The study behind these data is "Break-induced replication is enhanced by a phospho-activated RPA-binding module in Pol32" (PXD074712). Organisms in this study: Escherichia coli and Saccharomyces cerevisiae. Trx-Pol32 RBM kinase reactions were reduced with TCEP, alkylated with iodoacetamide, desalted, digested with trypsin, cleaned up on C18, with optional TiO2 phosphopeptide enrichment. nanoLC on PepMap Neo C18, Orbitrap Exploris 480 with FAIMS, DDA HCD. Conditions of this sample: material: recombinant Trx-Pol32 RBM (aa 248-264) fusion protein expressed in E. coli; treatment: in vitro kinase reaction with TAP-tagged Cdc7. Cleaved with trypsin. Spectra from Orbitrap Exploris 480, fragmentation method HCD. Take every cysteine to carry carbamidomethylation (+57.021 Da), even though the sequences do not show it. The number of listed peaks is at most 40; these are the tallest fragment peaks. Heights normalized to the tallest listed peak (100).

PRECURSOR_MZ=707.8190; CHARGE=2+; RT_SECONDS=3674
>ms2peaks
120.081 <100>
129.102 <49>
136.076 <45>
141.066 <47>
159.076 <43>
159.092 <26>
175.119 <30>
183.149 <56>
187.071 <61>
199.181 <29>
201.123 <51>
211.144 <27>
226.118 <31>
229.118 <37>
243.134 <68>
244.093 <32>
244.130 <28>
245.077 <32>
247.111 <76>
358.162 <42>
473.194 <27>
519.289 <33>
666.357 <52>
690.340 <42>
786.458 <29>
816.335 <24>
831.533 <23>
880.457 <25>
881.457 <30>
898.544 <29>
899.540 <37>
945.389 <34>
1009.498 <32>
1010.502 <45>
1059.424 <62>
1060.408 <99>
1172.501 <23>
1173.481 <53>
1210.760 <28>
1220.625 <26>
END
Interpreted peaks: no ion series assigned
Putative peptide: no peptide assigned
Observed mass: 1413.623 Da